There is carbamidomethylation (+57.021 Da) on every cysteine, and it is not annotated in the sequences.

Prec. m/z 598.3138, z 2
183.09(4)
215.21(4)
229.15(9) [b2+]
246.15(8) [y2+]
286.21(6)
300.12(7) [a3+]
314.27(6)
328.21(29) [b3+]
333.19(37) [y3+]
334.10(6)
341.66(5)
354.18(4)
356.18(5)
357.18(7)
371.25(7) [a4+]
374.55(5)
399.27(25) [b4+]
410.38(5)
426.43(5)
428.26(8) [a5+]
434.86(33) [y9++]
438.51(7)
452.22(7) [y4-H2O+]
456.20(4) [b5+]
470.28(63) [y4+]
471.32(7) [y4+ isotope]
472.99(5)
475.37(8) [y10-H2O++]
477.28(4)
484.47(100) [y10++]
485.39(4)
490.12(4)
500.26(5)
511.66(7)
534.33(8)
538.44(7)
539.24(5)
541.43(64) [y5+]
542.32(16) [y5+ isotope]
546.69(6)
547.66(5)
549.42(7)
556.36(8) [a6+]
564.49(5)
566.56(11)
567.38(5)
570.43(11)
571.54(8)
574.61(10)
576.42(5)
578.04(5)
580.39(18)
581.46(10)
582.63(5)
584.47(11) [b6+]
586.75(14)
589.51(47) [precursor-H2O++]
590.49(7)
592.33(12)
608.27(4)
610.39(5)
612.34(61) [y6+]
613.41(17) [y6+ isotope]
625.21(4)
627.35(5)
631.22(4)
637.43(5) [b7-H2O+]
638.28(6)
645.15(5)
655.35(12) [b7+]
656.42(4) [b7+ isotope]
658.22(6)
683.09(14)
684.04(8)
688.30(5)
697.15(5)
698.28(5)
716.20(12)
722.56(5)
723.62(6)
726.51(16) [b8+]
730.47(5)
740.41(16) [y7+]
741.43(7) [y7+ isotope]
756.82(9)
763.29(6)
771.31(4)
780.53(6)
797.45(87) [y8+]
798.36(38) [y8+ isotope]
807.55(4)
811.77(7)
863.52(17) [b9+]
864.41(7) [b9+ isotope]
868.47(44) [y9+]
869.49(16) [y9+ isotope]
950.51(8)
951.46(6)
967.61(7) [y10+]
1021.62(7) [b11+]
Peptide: LDVAGQAAHSAR
Probability correct: 99%
PTMs: none | Formula: C49H82N18O17 | Cleavages seen: 10 of 11 | Protein match: Succinyl-diaminopimelate desuccinylase (H641_07572, U1GFT1) | Position in protein: 183-194 | Observed mass: 1194.613 Da | Peptide ends: one end was not made by the enzyme | Residues whose order the peaks leave open: L1-D2

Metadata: Organism: Cutibacterium granulosum DSM 20700. Cleavage enzyme: trypsin. Note that the data were acquired on Orbitrap Fusion Lumos with CID fragmentation. The fragment scans are low resolution (about ±0.5 m/z).